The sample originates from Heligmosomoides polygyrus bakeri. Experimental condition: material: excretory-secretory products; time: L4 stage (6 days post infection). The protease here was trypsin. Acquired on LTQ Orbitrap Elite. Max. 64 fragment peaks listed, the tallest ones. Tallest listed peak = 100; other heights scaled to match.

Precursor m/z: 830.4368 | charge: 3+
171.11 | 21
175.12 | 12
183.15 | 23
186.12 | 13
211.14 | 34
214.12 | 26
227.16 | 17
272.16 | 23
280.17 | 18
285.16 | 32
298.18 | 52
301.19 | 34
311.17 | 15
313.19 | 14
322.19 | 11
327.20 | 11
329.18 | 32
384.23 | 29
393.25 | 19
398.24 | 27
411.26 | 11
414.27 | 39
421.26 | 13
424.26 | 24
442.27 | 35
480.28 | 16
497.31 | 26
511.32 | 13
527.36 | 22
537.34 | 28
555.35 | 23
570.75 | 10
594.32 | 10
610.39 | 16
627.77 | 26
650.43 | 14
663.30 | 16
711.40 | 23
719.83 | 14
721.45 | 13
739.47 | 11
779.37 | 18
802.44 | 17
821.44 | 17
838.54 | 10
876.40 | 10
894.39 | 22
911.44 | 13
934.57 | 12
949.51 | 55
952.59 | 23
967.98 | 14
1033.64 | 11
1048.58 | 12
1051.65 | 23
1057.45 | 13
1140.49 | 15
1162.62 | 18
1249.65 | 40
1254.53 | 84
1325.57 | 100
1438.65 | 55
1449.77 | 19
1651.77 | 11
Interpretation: LGTGLLLAVNVLANT[Dehydrated]YDNEDVFR (90%)
Molecular formula: C112H177N29O35; Calculated monoisotopic mass: 2488.2962 Da; Precursor error: -3.1 ppm; Protein's organism: Heligmosomoides polygyrus; Residues whose order the peaks leave open: L1-G2, N18-D20
Labelled peaks: 1325.57 y11; 1254.53 y10; 1438.65 y12; 414.27 a5; 442.27 b5; 301.19 a4; 329.18 b4; 537.34 b6-18; 627.77 y10^2; 214.12 int(VN); 424.26 b5-18; 1051.65 b11; 272.16 b3; 555.35 b6; 952.59 b10; 894.39 y7; 527.36 a6; 171.11 b2; 779.37 y6; 663.30 y11^2; 1140.49 y9; 311.17 b4-18; 967.98 y17^2; 313.19 int(VNV); 650.43 b7-18; 719.83 y12^2; 421.26 y3; 911.44 y16^2; 1057.45 y8; 721.45 b8-18; 934.57 b10-18; 175.12 y1; 1033.64 b11-18; 1651.77 y14; 739.47 b8; 327.20 int(NVL); 322.19 y2; 838.54 b9; 570.75 y9^2